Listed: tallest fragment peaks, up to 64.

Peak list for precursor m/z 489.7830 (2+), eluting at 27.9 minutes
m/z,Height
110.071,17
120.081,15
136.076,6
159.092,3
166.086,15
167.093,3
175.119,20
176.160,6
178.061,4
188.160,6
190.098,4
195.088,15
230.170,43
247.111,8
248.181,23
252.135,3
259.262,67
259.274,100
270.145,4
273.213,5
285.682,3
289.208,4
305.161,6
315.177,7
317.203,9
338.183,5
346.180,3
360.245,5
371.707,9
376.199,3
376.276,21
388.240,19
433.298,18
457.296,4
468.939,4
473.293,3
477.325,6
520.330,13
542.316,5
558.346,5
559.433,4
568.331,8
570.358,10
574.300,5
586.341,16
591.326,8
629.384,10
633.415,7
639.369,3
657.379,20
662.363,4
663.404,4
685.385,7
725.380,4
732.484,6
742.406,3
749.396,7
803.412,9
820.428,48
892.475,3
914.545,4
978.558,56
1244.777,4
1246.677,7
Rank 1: [TMT6plex]-SAPTAFR
Probability: 0.98
Modifications: a TMT 6/10/11-plex tag on the N-terminus
Molecular formula: C41[13C]4H72N11[15N]O12
Calculated mass: 977.5497 Da
Bond coverage: 5 of 6
Source protein: Acetyl-coenzyme A synthetase (acsA, P39062)
Precursor neutral mass: 977.551 Da
Residues the ladder does not order: P3-T4
Matched peaks:
immonium F	120.081
y1	175.119
whole tag	230.170
a1	289.208
y2-NH3	305.161
b1	317.203
a2	360.245
y3-NH3	376.199
b2	388.240
a3	457.296
a4	558.346
b4-H2O	568.331
y5-NH3	574.300
b4	586.341
y5	591.326
a5	629.384
b5-H2O	639.369
b5	657.379
y6	662.363
p	978.558

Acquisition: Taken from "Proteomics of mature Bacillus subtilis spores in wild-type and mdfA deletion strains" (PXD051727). Taxon: Bacillus subtilis PY79. Conditions of this sample: strain: PY79; material: mature spores; extract: high pH reversed-phase peptide fraction; fraction: 5. enzyme=trypsin. Analysis was carried out on Orbitrap Fusion.